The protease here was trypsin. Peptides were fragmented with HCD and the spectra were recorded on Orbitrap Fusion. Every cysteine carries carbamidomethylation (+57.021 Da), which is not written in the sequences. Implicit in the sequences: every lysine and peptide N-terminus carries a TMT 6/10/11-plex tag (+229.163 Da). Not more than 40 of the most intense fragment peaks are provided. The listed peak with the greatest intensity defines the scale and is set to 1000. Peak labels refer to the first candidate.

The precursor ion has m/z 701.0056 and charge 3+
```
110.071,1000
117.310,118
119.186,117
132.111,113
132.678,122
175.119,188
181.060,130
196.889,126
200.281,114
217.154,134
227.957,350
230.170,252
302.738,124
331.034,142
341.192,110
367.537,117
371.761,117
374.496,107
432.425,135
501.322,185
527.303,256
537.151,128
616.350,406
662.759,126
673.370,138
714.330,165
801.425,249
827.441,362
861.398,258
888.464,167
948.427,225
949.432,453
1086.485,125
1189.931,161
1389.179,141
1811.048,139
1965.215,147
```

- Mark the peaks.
  - 110.071: imm(H)
- 616.350: b4
- 861.398: y7
- 230.170: intact tag
- 801.425: b6
- 948.427: y8
- 175.119: y1
- 501.322: b3
- 888.464: b7
- 714.330: y6
- 673.370: b5

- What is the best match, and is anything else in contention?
  SLADGQSQHSFSNNSHR (0.99)